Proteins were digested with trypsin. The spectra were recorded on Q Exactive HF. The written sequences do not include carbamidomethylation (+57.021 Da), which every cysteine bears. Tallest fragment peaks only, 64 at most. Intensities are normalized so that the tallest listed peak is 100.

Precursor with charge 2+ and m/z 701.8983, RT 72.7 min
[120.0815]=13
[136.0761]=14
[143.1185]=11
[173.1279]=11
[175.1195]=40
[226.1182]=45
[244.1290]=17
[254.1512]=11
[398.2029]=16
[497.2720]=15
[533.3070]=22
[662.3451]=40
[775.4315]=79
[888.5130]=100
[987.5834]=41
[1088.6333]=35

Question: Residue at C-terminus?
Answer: R, that is, arginine.

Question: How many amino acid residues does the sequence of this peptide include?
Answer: Its length is 14 residues.

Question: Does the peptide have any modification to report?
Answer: Yes - deamidation on Q9.

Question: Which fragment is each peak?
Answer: 175.1195 y1, 226.1182 b3-H2O, 244.1290 b3, 398.2029 b5-H2O, 497.2720 b6-H2O, 533.3070 y5, 662.3451 y6, 775.4315 y7, 888.5130 y8, 987.5834 y9, 1088.6333 y10

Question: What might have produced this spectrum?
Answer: GSVATVLIQ[+0.9840]SGTLR
Estimated probability: 99%

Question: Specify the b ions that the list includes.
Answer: b3.